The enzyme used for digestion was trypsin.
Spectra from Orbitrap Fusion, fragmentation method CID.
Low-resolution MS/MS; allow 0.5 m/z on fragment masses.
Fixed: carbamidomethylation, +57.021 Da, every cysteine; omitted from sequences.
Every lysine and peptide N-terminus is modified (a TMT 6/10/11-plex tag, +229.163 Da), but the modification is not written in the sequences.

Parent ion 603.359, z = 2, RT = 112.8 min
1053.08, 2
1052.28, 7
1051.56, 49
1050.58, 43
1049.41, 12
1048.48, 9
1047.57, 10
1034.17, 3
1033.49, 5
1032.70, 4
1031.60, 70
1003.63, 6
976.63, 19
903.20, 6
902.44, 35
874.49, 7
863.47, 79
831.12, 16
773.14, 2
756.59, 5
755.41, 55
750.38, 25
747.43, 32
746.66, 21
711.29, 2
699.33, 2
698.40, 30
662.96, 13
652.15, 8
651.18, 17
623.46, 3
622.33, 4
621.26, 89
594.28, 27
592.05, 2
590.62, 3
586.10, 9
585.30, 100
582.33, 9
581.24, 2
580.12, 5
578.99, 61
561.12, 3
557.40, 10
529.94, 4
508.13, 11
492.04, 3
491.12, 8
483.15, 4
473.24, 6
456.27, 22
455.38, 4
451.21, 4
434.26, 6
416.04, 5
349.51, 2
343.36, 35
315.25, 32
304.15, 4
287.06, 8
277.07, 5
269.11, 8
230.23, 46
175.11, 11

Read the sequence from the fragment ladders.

A precursor at m/z 603.359 with charge 2+ means a neutral mass of 1204.703 Da.

y ions: C-terminus first, starting mass water plus a proton (19.018):
y1 175.11: +156.09 = R
y2 304.15: +129.04 = E
y3 451.21: +147.06 = F
y4 508.13: +56.92 = G
y5 621.26: +113.13 = L/I
y6 750.38: +129.12 = E
y7 863.47: +113.09 = L/I
Delta (MH+ - last y): 342.24 = L/I with the terminal +229.16

b ions: N-terminus first, starting mass one proton (1.007):
b1 343.36: +342.35 = L/I with the terminal +229.16
b2 456.27: +112.91 = L/I
b3 585.30: +129.03 = E
b4 698.40: +113.10 = L/I
b5 755.41: +57.01 = G
b6 902.44: +147.03 = F
b7 1031.60: +129.16 = E
From the end of the b ladder to the whole peptide (MH+, less water): 156.10 = R

The matched peptide is ILEIGFER, calculated mass 1204.702 Da. The steps do not tell L from I, so the letters chosen there are not shown by the ladders.

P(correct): 99%
Annotation: 175.11 [y1] | 304.15 [y2] | 451.21 [y3] | 508.13 [y4] | 621.26 [y5] | 750.38 [y6] | 863.47 [y7] | 343.36 [b1] | 456.27 [b2] | 585.30 [b3] | 698.40 [b4] | 755.41 [b5] | 902.44 [b6] | 1031.60 [b7] | 287.06 [y2-NH3] | 434.26 [y3-NH3] | 491.12 [y4-NH3] | 315.25 [a1] | 557.40 [a3] | 874.49 [a6] | 1003.63 [a7] | 594.28 [p-H2O 2+] | 492.04 [y4-NH3 M+1] | 586.10 [b3 M+1] | 622.33 [y5 M+1] | 699.33 [b4 M+1] | 756.59 [b5 M+1] | 1032.70 [b7 M+1]